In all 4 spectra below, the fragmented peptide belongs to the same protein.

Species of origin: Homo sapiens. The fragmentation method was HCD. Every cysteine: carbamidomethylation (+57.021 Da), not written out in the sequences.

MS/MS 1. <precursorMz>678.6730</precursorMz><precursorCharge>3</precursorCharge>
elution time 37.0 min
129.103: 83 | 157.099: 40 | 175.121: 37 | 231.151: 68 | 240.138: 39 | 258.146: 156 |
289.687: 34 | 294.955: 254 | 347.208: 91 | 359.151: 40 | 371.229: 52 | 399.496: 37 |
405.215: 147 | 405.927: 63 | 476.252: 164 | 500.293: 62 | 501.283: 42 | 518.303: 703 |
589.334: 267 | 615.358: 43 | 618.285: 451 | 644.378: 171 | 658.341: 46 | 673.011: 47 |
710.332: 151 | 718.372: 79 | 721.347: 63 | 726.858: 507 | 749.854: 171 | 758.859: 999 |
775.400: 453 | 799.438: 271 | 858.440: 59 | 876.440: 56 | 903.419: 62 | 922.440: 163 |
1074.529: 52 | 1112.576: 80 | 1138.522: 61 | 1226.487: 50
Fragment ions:
- 175.121: y1 +R
- 347.208: y3 +AT
- 476.252: y4 +E
- 589.334: y5 +L
- 718.372: y6 +E
- 775.400: y7 +G
- 922.440: y8 +M(+15.99)
- 1138.522: y10 +SE
- 618.285: y11^2+ +P
- 710.332: y13^2+ +PS
- 758.859: y14^2+ +P
- 258.146: b2 +KE
- 371.229: b3 +L
- 518.303: b4 +F
- 615.358: b5 +P
- 799.438: b7 +PS
- 1112.576: b10 +PSE
- 858.440: y8-CH4SO
- 726.858: y14-CH4SO^2+
- 749.854: y14-H2O^2+
- 240.138: b2-H2O
- 500.293: b4-H2O
- 501.283: b4-NH3
Call: KELFPPSPSEM(+15.99)GELEATR, probability 99%

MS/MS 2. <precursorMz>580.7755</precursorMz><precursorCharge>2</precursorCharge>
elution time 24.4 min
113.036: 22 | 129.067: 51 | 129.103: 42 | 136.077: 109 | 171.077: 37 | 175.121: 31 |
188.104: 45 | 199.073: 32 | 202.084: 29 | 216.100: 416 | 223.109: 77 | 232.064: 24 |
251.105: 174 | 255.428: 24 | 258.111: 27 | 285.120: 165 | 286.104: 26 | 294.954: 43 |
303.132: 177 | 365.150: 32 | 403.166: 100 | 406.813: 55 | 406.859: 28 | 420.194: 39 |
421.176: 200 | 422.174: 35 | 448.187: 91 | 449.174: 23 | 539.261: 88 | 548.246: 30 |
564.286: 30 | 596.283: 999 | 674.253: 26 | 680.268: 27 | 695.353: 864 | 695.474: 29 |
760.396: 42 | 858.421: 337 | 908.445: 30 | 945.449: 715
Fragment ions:
- 175.121: y1 +R
- 539.261: y4 +SNY
- 596.283: y5 +G
- 695.353: y6 +V
- 858.421: y7 +Y
- 945.449: y8 +S
- 216.100: b2 +TN
- 303.132: b3 +S
- 199.073: b2-NH3
- 285.120: b3-H2O
- 286.104: b3-NH3
- 448.187: b4-H2O
- 449.174: b4-NH3
- 188.104: a2
- 202.084: int. NS
- 223.109: int. SY-CO
- 251.105: int. SY
- 365.150: int. NSY
- 422.174: int. GSNY
- 136.077: immonium Y
Call: TNSYVGSNYR, probability 99%

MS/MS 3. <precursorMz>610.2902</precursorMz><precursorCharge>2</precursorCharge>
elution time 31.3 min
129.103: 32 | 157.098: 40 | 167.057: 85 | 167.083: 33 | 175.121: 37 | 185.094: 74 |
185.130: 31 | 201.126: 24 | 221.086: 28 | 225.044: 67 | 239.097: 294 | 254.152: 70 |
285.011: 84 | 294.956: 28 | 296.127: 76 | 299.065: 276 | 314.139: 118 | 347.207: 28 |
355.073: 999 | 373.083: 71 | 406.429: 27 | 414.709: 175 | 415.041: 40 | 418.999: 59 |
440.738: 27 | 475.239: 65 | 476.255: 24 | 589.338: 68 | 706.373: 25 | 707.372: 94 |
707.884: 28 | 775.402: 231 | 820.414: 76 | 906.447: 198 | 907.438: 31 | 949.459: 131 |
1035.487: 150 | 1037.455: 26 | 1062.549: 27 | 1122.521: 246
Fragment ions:
- 175.121: y1 +R
- 347.207: y3 +AT
- 476.255: y4 +E
- 589.338: y5 +L
- 775.402: y7 +GE
- 906.447: y8 +M
- 1035.487: y9 +E
- 1122.521: y10 +S
- 185.094: b2 +PS
- 314.139: b3 +E
- 167.083: b2-H2O
- 296.127: b3-H2O
- 157.098: a2
Call: PSEMGELEATR, probability 99%

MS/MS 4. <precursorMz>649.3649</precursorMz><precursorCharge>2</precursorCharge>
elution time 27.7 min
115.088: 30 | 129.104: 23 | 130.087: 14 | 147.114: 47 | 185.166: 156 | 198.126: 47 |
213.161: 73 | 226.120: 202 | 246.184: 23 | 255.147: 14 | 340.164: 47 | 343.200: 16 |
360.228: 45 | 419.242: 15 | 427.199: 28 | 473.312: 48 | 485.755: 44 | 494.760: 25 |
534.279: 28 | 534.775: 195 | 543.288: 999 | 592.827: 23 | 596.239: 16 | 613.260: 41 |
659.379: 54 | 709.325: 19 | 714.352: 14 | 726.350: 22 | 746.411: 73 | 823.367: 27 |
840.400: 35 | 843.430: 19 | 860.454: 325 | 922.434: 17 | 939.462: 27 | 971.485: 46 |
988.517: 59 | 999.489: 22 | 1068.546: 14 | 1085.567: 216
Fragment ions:
- 147.114: y1 +K
- 246.184: y2 +V
- 360.228: y3 +N
- 473.312: y4 +I
- 659.379: y6 +GE
- 746.411: y7 +S
- 860.454: y8 +N
- 988.517: y9 +Q
- 494.760: y9^2+
- 1085.567: y10 +P
- 543.288: y10^2+
- 592.827: y11^2+ +V
- 213.161: b2 +IV
- 129.104: y1-H2O
- 130.087: y1-NH3
- 343.200: y3-NH3
- 843.430: y8-NH3
- 971.485: y9-NH3
- 485.755: y9-H2O^2+
- 1068.546: y10-NH3
- 534.279: y10-H2O^2+
- 534.775: y10-NH3^2+
- 185.166: a2
- 198.126: int. PQ-CO
- 226.120: int. PQ
- 340.164: int. PQN
- 427.199: int. PQNS
- 613.260: int. PQNSGE
Call: IVPQNSGEINVK, probability 99%

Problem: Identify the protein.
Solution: Basic helix-loop-helix ARNT-like protein 2 (BMAL2, Q8WYA1).

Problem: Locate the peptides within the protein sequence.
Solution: TNSYVGSNYR (164-173), IVPQNSGEINVK (356-367), KELFPPSPSEMGELEATR (559-576), PSEMGELEATR (566-576).

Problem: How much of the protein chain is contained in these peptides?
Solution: 40 of 636 residues; coverage 6%.